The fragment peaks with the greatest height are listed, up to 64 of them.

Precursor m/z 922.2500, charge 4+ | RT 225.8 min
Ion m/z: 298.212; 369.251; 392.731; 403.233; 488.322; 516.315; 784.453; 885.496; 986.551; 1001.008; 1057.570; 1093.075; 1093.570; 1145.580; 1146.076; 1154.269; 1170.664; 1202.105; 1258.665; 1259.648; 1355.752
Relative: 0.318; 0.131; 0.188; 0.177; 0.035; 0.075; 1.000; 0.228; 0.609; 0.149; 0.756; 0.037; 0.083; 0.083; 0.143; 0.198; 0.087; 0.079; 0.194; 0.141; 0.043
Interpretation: ILAAFPEQLGAEKQVGDHLAELGQLATTPEANIIK [90%]
Modified residues: none | Elemental formula: C165H269N43O52 | Calculated monoisotopic mass: 3684.9727 Da | Bonds covered: 9 of 34 | Protein's organism: Pseudomonas putida | Precursor neutral mass: 3684.971 Da | Residues the ladder does not order: I1-A3, P6-L22, G23-Q24, P29-K35
Ions assigned: [(784.453, "y7"), (392.731, "y7^2+"), (885.496, "y8 +T"), (986.551, "y9 +T"), (1057.570, "y10 +A"), (1170.664, "y11 +L"), (1355.752, "y13 +GQ"), (298.212, "b3 +ILA"), (369.251, "b4 +A"), (516.315, "b5 +F"), (1258.665, "b24^2+"), (1001.008, "b19-NH3^2+"), (488.322, "a5"), (403.233, "LAAF internal")]

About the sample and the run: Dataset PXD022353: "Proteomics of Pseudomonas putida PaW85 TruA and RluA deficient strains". The biological source of the sample is Pseudomonas putida KT2440. Sample conditions: strain: PaW85 (KT2440 isogenic); material: whole cells; genotype: wild type; medium: M9 glucose + casamino acids; time: mid-log phase. Proteins were digested with trypsin. The spectra were recorded on LTQ Orbitrap XL.